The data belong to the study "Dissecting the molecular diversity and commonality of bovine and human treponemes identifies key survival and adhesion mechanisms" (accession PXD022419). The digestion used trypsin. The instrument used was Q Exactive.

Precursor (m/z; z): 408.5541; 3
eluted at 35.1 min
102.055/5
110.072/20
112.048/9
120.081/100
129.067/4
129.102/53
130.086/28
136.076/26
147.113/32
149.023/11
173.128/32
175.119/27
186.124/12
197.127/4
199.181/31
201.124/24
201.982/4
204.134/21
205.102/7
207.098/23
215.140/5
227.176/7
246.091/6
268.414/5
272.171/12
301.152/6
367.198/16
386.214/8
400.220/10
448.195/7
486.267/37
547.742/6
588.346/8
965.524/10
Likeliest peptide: KGDVIMNVYGK
Chance of being right: 99%
Monoisotopic mass: 1222.6380 Da
Cleavages seen: 6 of 10
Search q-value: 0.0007
Source protein: thymidine phosphorylase (pdp, S6A0K3)
Location: 395-405
Observed mass: 1222.640 Da
Residues whose order the peaks leave open: K1-G2, I5-V8
Assignments: y1-H2O+ = 129.102, y1-NH3+ = 130.086, imm(Y) = 136.076, y1+ = 147.113, b2+ = 186.124, y2+ = 204.134, b3+ = 301.152, y3+ = 367.198, b4+ = 400.220